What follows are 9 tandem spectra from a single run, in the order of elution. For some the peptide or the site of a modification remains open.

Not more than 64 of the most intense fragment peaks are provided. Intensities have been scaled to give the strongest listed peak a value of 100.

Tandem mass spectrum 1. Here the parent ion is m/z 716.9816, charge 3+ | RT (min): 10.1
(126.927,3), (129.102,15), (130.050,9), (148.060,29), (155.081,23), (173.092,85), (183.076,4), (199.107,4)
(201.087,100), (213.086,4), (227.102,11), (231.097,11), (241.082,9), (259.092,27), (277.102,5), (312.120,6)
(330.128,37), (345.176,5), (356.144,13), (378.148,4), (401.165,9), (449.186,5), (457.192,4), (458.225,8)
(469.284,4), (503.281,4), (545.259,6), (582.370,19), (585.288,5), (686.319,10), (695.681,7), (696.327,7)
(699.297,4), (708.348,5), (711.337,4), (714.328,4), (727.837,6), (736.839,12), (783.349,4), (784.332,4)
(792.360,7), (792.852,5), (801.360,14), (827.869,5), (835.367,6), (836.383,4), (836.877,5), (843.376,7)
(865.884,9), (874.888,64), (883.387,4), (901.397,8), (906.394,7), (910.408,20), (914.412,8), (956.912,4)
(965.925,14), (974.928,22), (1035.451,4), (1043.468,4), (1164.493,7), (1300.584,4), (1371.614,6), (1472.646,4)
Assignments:
mz,ion
148.060,y1 +E
1472.646,y14
736.839,y14^2
901.397,b8
130.050,y1-18
201.087,y2-18
686.319,y7-18
727.837,y14-18^2
792.360,y15-17^2
883.387,b8-18
312.120,EEA-18 internal
330.128,EEA internal
345.176,ESK internal
Possible peptides:
  ENSESKPENEEAVKADGNAE via the M+2 peak [20%]
  ENSESKPEN(+0.98)EEAVKADGNAE via the M+1 peak [10%]
  EN(+0.98)SESKPENEEAVKADGNAE via the M+1 peak [5%]
  ENSESKPENEEAVKADGN(+0.98)AE via the M+1 peak [5%]
  another sequence or form [60%]
A deamidated peptide is hard to tell from a heavier isotope of the unmodified one.
Precursor neutral mass: 2147.923 Da (M+2 peak)

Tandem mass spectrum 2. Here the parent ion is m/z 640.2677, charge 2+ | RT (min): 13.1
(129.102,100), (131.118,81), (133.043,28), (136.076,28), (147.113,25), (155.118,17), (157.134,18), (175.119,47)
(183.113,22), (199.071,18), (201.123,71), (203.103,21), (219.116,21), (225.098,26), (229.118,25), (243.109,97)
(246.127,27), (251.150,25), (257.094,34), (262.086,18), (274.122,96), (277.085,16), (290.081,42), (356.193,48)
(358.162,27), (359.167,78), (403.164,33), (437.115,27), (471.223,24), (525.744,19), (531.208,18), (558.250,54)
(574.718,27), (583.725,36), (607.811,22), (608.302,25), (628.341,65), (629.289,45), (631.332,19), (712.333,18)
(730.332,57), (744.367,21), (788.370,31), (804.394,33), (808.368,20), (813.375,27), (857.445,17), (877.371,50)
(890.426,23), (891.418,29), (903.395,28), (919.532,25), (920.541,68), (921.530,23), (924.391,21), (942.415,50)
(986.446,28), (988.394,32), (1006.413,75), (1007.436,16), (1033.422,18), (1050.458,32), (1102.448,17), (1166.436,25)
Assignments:
mz,ion
243.109,y2 +HS
356.193,y3 +I
471.223,y4 +D
558.250,y5 +S
629.289,y6 +A
730.332,y7 +T
877.371,y8 +M(+15.99)
1006.413,y9 +E
1166.436,y10 +C(+57.02)
583.725,y10^2
274.122,b2 +IC(+57.02)
403.164,b3 +E
225.098,y2-18
813.375,y8-64
942.415,y9-64
988.394,y9-18
1102.448,y10-64
574.718,y10-18^2
246.127,a2
437.115,C(+57.02)EM(+15.99) internal
133.043,Imm-C(cam)
Possible peptides:
  IC(+57.02)EM(+15.99)TASDIHS [99%]
Modified residues: carbamidomethylation on C2 and oxidation on M4
Molecular formula: C50H82N14O21S2
Theoretical neutral mass: 1278.5220 Da
Matched intensity: 40%
Precursor neutral mass: 1278.521 Da

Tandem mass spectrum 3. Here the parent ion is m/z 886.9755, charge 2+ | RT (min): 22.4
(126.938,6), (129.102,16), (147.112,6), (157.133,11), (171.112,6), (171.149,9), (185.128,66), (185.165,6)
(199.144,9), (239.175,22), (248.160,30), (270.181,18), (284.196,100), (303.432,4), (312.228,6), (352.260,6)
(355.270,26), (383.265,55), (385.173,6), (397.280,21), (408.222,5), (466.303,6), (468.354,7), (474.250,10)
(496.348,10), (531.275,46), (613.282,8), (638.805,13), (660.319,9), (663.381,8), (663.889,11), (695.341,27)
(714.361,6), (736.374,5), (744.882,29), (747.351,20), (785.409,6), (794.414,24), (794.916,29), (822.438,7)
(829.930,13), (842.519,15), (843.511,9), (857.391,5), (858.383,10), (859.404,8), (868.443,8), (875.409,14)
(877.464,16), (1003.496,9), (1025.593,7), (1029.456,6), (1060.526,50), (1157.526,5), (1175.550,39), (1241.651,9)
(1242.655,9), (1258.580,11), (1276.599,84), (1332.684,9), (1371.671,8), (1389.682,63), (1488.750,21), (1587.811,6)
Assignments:
mz,ion
147.112,y1 +K
248.160,y2 +T
474.250,y4 +PE
531.275,y5 +G
660.319,y6 +E
747.351,y7 +S
875.409,y8 +Q
1003.496,y9 +K
1060.526,y10 +G
1175.550,y11 +D
1276.599,y12 +T
638.805,y12^2
1389.682,y13 +L
695.341,y13^2
1488.750,y14 +V
744.882,y14^2
1587.811,y15 +V
794.414,y15^2
829.930,y16^2 +A
185.128,b2 +IA
284.196,b3 +V
383.265,b4 +V
496.348,b5 +L
1025.593,b10
129.102,y1-18
857.391,y8-18
858.383,y8-17
1258.580,y12-18
1371.671,y13-18
736.374,y14-17^2
785.409,y15-18^2
157.133,a2
355.270,a4
468.354,a5
877.464,prec-18^2
171.112,AV internal
171.149,VV-28 internal
199.144,VV internal
270.181,AVV internal
312.228,VVL internal
385.173,GPET internal
794.916,y15^2 M+1
Possible peptides:
  IAVVLTDGKQSEGPETK via the M+1 peak [99%]
Modified residues: none
Molecular formula: C76H130N20O28
Theoretical neutral mass: 1770.9363 Da
Matched intensity: 83%
Precursor neutral mass: 1771.936 Da (M+1 peak)

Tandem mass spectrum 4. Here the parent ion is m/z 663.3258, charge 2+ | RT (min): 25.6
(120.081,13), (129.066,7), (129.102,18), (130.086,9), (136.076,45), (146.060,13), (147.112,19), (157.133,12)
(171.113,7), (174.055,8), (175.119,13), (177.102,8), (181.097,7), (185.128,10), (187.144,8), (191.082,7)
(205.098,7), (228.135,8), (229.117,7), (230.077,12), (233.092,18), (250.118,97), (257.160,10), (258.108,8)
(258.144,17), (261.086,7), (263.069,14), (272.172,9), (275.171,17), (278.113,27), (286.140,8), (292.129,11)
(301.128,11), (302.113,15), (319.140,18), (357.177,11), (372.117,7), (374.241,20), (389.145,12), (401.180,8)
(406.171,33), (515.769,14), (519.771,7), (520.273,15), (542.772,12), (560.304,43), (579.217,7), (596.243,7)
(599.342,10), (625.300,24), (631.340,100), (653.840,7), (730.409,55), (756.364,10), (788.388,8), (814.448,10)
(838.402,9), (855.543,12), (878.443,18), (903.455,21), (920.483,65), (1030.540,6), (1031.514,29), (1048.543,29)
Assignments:
mz,ion
147.112,y1 +K
275.171,y2 +Q
374.241,y3 +V
560.304,y5 +GE
631.340,y6 +A
730.409,y7 +V
920.483,y8 +W(+3.99)
1048.543,y9 +Q
278.113,b2 +NY
406.171,b3 +Q
596.243,b4 +W(+3.99)
129.102,y1-18
130.086,y1-17
257.160,y2-18
258.144,y2-17
903.455,y8-17
1031.514,y9-17
515.769,y9-18^2
261.086,b2-17
389.145,b3-17
579.217,b4-17
250.118,a2
129.066,AG internal
171.113,VA internal
228.135,VQ internal
229.117,EV internal
258.108,AGE internal
286.140,GEV internal
292.129,YQ internal
319.140,QW(+3.99) internal
357.177,EVQ internal
136.076,Imm-Y
Possible peptides:
  NYQW(+3.99)VAGEVQK [90%]
Modified residues: oxidation to kynurenine on W4
Molecular formula: C59H88N16O19
Theoretical neutral mass: 1324.6412 Da
Matched intensity: 70%
Source protein: Multifunctional protein ADE2 (AIRC, A0A2B4RQJ5)
Protein positions: 253-263
Precursor neutral mass: 1324.637 Da

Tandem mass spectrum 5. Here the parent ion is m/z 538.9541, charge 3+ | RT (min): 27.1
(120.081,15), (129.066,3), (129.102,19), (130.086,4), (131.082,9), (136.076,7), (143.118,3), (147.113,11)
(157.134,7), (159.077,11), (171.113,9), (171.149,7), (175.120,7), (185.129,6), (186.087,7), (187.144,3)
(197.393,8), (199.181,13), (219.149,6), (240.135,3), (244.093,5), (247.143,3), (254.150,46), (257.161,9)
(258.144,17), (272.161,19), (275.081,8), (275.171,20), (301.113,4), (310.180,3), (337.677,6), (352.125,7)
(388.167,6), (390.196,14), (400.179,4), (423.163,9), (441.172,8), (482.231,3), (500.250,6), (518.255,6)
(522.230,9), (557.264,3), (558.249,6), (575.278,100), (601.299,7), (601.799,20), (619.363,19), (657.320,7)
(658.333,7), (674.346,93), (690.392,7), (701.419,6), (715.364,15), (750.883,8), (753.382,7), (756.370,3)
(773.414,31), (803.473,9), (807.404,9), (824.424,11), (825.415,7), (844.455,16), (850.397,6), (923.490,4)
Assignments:
mz,ion
147.113,y1 +K
275.171,y3 +GA
601.799,y12^2
658.333,y13^2 +L
715.364,y14^2 +N
750.883,y15^2 +A
185.129,b2 +LA
129.102,y1-18
130.086,y1-17
257.161,y3-18
258.144,y3-17
482.231,y5-17
157.134,a2
120.081,Imm-F
Possible peptides:
  LANLPSFSVEGSHGAK via the M+1 peak [55%]
  another sequence or form [45%]
Precursor neutral mass: 1613.840 Da (M+1 peak)

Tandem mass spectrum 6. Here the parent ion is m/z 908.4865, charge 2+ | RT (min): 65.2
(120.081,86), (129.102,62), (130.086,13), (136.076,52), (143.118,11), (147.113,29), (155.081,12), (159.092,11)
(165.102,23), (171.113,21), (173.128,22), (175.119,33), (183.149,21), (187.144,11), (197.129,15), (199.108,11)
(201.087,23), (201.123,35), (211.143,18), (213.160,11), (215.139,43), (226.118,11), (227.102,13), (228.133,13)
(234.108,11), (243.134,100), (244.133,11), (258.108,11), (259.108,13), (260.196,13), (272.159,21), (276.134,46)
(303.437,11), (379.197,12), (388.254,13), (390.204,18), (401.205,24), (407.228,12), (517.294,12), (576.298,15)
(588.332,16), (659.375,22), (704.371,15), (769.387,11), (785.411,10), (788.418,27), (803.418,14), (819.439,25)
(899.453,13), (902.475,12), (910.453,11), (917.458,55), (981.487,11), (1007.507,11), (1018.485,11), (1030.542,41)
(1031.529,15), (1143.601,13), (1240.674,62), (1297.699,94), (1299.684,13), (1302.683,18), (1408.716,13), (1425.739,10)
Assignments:
mz,ion
147.113,y1 +K
260.196,y2 +I
388.254,y3 +Q
517.294,y4 +E
588.332,y5 +A
659.375,y6 +A
788.418,y7 +E
917.458,y8 +E
1030.542,y9 +L
1240.674,y11 +PL
1297.699,y12 +G
1425.739,y13 +Q
243.134,b2 +LE
390.204,b3 +F
785.411,b7
129.102,y1-18
130.086,y1-17
1408.716,y13-17
704.371,y13-18^2
215.139,a2
899.453,prec-17^2
155.081,GP internal
183.149,PL-28 internal
201.087,EA internal
211.143,PL internal
258.108,EQ internal
276.134,FQ internal
120.081,Imm-F
Possible peptides:
  LEFQGPLLEEAAEQIK via the M+1 peak [99%]
Modified residues: none
Molecular formula: C82H131N19O27
Theoretical neutral mass: 1813.9462 Da
Matched intensity: 60%
Source protein: Succinate--CoA ligase [GDP-forming] subunit beta, mitochondrial (SUCLG2, A0A2B4RSK7)
Protein positions: 206-221
Precursor neutral mass: 1814.958 Da (M+1 peak)

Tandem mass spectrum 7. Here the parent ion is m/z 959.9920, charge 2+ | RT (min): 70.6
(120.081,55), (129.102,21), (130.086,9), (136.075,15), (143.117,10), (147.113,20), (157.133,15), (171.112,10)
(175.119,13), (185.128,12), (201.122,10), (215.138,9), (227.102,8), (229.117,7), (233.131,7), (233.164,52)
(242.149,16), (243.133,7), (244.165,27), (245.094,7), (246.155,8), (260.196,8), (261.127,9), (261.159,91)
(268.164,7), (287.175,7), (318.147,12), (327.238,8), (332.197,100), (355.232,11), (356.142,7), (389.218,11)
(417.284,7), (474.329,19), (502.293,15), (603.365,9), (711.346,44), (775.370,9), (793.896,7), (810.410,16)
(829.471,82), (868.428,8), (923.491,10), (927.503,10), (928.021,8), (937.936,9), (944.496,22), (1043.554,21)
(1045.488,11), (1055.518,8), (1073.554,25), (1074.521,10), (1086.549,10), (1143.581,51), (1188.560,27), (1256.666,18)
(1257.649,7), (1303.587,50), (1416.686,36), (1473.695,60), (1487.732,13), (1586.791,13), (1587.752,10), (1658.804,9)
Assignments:
mz,ion
147.113,y1 +K
260.196,y2 +L
474.329,y4 +TL
603.365,y5 +E
829.471,y7 +PE
944.496,y8 +D
1073.554,y9 +E
1188.560,y10 +D
1303.587,y11 +D
1416.686,y12 +L
1473.695,y13 +G
1586.791,y14 +L
793.896,y14^2
261.159,b2 +FL
332.197,b3 +A
502.293,b5 +LG
1658.804,b15
129.102,y1-18
130.086,y1-17
1055.518,y9-18
233.164,a2
143.117,LG-28 internal
157.133,LA-28 internal
171.112,LG internal
185.128,LA internal
201.122,LD-28 internal
215.138,TL internal
227.102,PE internal
229.117,LD internal
242.149,ALG internal
355.232,LALG internal
356.142,PEE internal
120.081,Imm-F
Possible peptides:
  FLALGLDDEDPEETLLK via the M+1 peak [99%]
Modified residues: none
Molecular formula: C86H136N18O31
Theoretical neutral mass: 1916.9619 Da
Matched intensity: 67%
Source protein: Plasminogen activator inhibitor 1 RNA-binding protein (Serbp1, A0A2B4SP59)
Protein positions: 13-29
Precursor neutral mass: 1917.969 Da (M+1 peak)

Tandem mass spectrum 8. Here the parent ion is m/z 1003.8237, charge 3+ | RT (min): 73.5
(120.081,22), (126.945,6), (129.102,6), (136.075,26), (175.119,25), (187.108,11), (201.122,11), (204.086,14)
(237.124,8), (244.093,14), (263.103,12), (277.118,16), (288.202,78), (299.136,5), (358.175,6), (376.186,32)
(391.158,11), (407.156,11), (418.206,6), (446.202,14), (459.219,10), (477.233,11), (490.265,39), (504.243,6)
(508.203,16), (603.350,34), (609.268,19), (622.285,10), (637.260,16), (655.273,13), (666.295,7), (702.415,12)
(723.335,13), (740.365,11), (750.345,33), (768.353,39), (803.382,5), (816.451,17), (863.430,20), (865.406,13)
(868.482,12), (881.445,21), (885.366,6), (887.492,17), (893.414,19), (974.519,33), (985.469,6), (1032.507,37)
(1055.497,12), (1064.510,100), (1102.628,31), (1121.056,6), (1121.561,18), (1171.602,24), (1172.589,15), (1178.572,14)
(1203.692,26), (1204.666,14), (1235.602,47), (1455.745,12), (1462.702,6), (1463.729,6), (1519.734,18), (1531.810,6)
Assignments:
mz,ion
175.119,y1 +R
288.202,y2 +I
490.265,y4 +SD
603.350,y5 +I
702.415,y6 +V
816.451,y7 +N
887.492,y8 +A
974.519,y9 +S
1121.561,y10 +M(+15.99)
1178.572,y11 +G
1235.602,y12 +G
1519.734,y16
1064.510,y22^2
1121.056,y23^2 +I
508.203,b4
655.273,b5 +F
768.353,b6 +L
881.445,b7 +I
1171.602,y12-64
1455.745,y16-64
1032.507,y22-64^2
1055.497,y22-18^2
637.260,b5-18
750.345,b6-18
863.430,b7-18
237.124,a2
740.365,a6
201.122,IS internal
244.093,QD internal
263.103,DF internal
299.136,PSGG internal
376.186,DFL internal
391.158,QDF internal
407.156,YQD internal
446.202,PSGGF internal
504.243,QDFL internal
609.268,PSGGFY internal
120.081,Imm-F
136.075,Imm-Y
Possible peptides:
  TYQDFLIPSGGFYGGGLGGM(+15.99)SANVISDIR via the M+1 peak [99%]
Modified residues: oxidation on M20
Molecular formula: C134H202N34O43S
Theoretical neutral mass: 3007.4386 Da
Matched intensity: 76%
Precursor neutral mass: 3008.449 Da (M+1 peak)

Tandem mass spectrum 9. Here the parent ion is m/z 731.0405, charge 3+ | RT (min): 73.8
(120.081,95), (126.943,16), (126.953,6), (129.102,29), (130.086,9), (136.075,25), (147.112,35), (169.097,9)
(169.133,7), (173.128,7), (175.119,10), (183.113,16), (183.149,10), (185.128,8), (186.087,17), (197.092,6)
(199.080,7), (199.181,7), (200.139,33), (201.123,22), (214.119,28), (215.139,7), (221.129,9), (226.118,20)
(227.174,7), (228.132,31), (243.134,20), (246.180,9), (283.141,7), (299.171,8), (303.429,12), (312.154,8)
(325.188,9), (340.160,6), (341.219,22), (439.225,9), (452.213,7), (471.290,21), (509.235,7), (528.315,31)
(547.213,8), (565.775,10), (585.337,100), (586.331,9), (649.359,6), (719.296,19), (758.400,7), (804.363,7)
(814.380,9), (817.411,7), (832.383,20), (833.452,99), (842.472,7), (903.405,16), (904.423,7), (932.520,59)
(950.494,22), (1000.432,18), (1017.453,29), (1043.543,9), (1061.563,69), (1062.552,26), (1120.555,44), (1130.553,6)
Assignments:
mz,ion
147.112,y1 +K
246.180,y2 +V
471.290,y4 +PQ
528.315,y5 +G
585.337,y6 +G
833.452,y8 +TF
932.520,y9 +V
1061.563,y10 +E
214.119,b2 +VN
547.213,b4 +W(+31.99)D
719.296,b6 +TA
832.383,b7 +L
1017.453,b9 +AN
1130.553,b10 +I
129.102,y1-18
130.086,y1-17
1043.543,y10-18
197.092,b2-17
814.380,b7-18
1000.432,b9-17
173.128,VT-28 internal
183.113,VT-18 internal
185.128,AL internal
186.087,AN internal
200.139,NI-28 internal
201.123,VT internal
215.139,IE-28 internal
226.118,PQ internal
228.132,NI internal
243.134,IE internal
283.141,GPQ internal
299.171,LAN internal
325.188,PQV internal
340.160,GGPQ internal
120.081,Imm-F
Possible peptides:
  VNW(+31.99)DTALANIEVTFGGPQVK [85%]
  another sequence or form [15%]
Modified residues: dioxidation on W3
Molecular formula: C98H151N25O32
Theoretical neutral mass: 2190.0957 Da
Matched intensity: 73%
Precursor neutral mass: 2190.100 Da

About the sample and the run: Digest: trypsin. Precursor fragmentation: HCD.